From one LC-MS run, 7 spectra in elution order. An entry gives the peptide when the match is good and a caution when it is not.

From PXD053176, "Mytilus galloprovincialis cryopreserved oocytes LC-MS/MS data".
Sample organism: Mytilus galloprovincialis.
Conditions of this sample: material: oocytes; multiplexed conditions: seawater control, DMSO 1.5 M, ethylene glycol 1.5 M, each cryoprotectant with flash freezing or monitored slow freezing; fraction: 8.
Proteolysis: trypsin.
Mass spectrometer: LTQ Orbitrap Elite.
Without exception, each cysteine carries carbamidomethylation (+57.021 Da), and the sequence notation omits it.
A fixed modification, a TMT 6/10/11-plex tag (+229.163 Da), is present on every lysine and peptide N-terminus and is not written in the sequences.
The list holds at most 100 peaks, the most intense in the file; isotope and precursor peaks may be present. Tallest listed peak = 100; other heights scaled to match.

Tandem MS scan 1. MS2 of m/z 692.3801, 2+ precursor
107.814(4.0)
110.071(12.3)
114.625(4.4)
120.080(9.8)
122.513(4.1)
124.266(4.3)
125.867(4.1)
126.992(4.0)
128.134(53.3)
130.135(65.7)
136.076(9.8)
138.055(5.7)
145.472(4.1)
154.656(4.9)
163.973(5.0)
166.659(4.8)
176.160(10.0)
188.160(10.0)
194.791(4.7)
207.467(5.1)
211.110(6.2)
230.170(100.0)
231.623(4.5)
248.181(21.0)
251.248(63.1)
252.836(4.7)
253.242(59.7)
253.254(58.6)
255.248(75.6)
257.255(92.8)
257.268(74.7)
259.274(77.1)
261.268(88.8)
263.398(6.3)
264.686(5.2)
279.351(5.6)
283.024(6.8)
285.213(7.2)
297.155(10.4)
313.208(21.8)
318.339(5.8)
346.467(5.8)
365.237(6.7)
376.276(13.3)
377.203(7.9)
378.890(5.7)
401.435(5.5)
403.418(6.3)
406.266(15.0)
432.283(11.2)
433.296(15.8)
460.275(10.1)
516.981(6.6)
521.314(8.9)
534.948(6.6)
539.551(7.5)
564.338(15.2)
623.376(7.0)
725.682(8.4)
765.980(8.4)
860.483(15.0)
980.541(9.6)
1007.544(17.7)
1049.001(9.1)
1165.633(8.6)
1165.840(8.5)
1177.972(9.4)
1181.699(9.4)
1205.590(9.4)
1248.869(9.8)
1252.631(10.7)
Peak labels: 376.276 [y1], 433.296 [y2], 564.338 [y3], 860.483 [y6], 1007.544 [y7], 377.203 [b1], 460.275 [b2-CH4SO], 120.080 [imm. F], 230.170 [cleaved tag], 128.134 [reporter ion], 130.135 [reporter ion]
Best candidate: M(+15.99)FPAQMGK
Estimated confidence: high, 90%
Precursor error: +0.0 ppm
Share of listed intensity explained: 25%
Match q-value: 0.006
Taxon: Mytilus galloprovincialis
Residues the ladder does not order: P3-Q5

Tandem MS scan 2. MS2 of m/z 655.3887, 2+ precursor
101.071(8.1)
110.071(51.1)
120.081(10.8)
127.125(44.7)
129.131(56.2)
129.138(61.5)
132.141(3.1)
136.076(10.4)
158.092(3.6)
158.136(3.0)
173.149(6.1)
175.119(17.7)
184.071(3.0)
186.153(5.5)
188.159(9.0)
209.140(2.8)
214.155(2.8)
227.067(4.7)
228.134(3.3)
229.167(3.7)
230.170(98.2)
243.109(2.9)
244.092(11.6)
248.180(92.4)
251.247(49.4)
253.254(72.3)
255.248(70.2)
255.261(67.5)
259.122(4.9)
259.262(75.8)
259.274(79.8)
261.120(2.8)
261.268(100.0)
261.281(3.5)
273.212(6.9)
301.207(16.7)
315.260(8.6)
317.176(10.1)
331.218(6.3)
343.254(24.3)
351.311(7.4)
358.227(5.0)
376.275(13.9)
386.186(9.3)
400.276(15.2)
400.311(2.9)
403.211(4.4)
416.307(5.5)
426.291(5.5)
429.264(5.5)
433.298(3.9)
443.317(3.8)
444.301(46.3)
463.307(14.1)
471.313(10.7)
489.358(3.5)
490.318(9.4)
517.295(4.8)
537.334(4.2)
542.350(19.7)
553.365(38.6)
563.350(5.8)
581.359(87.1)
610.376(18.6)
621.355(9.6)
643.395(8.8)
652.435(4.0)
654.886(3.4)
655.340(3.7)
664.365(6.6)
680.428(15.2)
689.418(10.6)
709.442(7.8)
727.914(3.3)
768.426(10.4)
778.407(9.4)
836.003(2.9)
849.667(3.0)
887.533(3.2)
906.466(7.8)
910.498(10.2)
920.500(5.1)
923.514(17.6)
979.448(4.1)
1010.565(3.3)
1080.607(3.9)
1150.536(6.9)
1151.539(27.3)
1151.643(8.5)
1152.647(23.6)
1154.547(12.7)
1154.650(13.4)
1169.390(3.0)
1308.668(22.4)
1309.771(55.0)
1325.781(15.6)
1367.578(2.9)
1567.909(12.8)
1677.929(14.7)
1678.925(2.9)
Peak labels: 376.275 [y1], 433.298 [y2], 490.318 [y3], 621.355 [y4], 768.426 [y5], 910.498 [y7], 301.207 [b1], 400.276 [b2], 471.313 [b3], 542.350 [b4], 689.418 [b5], 273.212 [a1], 443.317 [a3], 1309.771 [parent], 120.081 [imm. F], 230.170 [cleaved tag], 127.125 [reporter ion], 129.131 [reporter ion], 129.138 [reporter ion]
Best candidate: AVAAFMGGK
Estimated confidence: high, 90%
Precursor error: -0.1 ppm
Share of listed intensity explained: 25%
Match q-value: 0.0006
Taxon: Mytilus galloprovincialis
Residues the ladder does not order: none

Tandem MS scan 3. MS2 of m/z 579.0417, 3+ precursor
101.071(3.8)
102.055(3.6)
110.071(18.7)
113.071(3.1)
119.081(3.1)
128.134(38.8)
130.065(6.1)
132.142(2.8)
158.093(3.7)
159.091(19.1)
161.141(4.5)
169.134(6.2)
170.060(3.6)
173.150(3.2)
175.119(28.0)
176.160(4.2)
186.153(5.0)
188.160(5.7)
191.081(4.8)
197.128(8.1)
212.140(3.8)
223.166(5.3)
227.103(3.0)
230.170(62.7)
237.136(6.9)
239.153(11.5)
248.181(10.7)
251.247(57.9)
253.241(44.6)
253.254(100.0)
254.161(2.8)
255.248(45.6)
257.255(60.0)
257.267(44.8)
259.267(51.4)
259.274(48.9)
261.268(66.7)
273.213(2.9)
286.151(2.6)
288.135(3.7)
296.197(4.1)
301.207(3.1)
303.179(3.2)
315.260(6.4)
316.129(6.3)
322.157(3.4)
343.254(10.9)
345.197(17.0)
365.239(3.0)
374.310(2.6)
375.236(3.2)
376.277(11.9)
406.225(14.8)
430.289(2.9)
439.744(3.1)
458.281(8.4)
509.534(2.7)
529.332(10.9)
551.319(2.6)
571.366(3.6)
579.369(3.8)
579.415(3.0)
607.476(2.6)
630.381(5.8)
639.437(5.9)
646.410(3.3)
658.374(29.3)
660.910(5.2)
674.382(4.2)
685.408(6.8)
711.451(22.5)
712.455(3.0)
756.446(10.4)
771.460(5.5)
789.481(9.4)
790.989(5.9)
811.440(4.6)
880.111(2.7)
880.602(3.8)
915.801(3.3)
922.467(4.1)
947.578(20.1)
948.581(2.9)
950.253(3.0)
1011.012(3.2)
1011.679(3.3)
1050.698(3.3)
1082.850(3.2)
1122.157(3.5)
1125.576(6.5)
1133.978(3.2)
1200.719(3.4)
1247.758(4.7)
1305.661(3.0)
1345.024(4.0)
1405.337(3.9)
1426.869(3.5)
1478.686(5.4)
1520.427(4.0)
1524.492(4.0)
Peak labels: 376.277 [y1], 880.602 [y3], 1050.698 [y5], 345.197 [b1], 458.281 [b2], 571.366 [b3], 685.408 [b4], 756.446 [b5], 430.289 [a2], 230.170 [cleaved tag], 128.134 [reporter ion]
Best candidate: DILNAVFKK
Estimated confidence: moderate, 70%

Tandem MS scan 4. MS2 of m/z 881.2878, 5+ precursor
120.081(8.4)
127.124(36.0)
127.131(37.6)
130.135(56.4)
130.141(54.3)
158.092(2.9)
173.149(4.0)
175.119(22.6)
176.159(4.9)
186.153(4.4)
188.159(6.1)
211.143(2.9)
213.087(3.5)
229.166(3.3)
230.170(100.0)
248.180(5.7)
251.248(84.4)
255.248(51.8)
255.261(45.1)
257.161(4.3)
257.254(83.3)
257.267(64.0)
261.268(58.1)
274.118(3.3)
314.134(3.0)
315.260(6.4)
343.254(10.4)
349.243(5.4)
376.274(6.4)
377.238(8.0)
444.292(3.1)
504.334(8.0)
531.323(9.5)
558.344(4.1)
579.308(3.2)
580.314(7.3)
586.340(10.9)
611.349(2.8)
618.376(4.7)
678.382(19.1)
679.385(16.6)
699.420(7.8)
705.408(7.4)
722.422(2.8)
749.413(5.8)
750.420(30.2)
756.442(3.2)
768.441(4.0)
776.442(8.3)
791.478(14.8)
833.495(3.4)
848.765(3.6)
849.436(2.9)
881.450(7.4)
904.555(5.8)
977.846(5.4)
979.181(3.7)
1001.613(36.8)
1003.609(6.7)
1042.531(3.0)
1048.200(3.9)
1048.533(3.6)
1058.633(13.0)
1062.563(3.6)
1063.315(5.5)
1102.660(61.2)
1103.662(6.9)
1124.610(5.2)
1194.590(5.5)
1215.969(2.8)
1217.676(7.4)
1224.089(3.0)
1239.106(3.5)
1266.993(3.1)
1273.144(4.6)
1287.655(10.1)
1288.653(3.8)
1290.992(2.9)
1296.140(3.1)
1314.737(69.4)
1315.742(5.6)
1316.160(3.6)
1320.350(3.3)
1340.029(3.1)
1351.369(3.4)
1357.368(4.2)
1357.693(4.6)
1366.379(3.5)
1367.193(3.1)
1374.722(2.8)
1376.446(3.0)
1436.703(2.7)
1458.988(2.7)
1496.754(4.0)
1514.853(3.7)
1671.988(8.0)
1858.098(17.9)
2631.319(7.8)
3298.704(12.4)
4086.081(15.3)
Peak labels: none made
Best candidate: unassigned

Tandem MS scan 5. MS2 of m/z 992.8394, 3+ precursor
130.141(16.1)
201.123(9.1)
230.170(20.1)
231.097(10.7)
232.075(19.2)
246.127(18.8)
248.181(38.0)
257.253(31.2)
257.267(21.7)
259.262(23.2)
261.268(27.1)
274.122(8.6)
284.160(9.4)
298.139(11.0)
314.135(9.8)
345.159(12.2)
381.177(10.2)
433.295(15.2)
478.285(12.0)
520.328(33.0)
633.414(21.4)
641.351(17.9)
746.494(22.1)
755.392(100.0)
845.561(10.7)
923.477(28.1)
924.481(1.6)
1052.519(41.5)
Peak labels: none made
Best candidate: unknown

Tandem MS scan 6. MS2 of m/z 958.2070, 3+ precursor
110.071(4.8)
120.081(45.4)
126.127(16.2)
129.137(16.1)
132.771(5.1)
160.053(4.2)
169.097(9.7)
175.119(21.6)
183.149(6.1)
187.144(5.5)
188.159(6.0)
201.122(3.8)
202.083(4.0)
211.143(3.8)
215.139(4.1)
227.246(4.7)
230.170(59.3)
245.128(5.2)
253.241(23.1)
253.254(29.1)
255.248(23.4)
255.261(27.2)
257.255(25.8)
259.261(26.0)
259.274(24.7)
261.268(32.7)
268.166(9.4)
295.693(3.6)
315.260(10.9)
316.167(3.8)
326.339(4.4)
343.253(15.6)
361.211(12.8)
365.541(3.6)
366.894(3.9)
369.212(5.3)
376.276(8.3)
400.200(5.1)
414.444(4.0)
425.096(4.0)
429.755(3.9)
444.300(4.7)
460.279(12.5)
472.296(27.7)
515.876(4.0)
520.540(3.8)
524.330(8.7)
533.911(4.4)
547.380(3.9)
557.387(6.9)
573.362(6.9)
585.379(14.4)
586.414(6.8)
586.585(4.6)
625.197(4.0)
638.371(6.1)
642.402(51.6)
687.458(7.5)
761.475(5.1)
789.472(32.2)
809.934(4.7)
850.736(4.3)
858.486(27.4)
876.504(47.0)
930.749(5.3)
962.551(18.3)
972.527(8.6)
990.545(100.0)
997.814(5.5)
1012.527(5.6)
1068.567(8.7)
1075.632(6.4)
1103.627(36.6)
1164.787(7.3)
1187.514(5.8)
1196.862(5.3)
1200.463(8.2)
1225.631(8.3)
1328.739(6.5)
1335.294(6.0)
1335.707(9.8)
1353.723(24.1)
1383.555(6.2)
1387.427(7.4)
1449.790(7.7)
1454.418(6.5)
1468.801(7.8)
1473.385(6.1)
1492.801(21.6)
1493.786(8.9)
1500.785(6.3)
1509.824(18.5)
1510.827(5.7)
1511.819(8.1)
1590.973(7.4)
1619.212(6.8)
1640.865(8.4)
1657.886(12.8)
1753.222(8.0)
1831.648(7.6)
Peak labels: 175.119 [y1], 444.300 [y3], 1509.824 [y13], 343.253 [b1], 472.296 [b2], 585.379 [b3], 642.402 [b4], 789.472 [b5], 876.504 [b6], 990.545 [b7], 1103.627 [b8], 524.330 [y4-NH3], 638.371 [y5-NH3], 1492.801 [y13-NH3], 858.486 [b6-H2O], 972.527 [b7-H2O], 315.260 [a1], 557.387 [a3], 761.475 [a5], 962.551 [a7], 1075.632 [a8], 169.097 [int. PA], 183.149 [int. PI-CO], 187.144 [int. TI-CO], 201.122 [int. VT], 202.083 [int. SN], 211.143 [int. PI], 215.139 [int. TI], 245.128 [int. FP], 268.166 [int. PAV], 316.167 [int. FPA], 369.212 [int. PAVT], 120.081 [imm. F], 230.170 [cleaved tag], 126.127 [reporter ion], 129.137 [reporter ion], 1510.827 [y13 isotope], 1511.819 [y13 2nd isotope]
Best candidate: IELGFSNLIFPAVTICNVNPIRR
Estimated confidence: very high, 99%
Precursor error: -0.1 ppm
Share of listed intensity explained: 55%
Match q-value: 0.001
Taxon: Mytilus galloprovincialis
Residues the ladder does not order: I9-F10, P11-P20, I21-R22

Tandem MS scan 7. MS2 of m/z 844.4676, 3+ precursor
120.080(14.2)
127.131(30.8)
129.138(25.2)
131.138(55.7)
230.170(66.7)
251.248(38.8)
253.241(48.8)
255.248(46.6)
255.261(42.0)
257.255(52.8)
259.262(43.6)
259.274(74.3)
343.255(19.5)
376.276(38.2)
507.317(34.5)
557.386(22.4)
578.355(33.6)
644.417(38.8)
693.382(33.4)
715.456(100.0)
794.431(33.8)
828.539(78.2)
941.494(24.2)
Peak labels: 376.276 [y1], 507.317 [y2], 578.355 [y3], 693.382 [y4], 794.431 [y5], 941.494 [y6], 343.255 [b1], 557.386 [b3], 120.080 [imm. F], 230.170 [cleaved tag], 127.131 [reporter ion], 129.138 [reporter ion], 131.138 [reporter ion]
Best candidate: IITAALTSTQTM(+15.99)LFTDAMK
Estimated confidence: high, 90%
Precursor error: +0.7 ppm
Share of listed intensity explained: 43%
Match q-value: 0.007
Residues the ladder does not order: I2-T3, A4-L13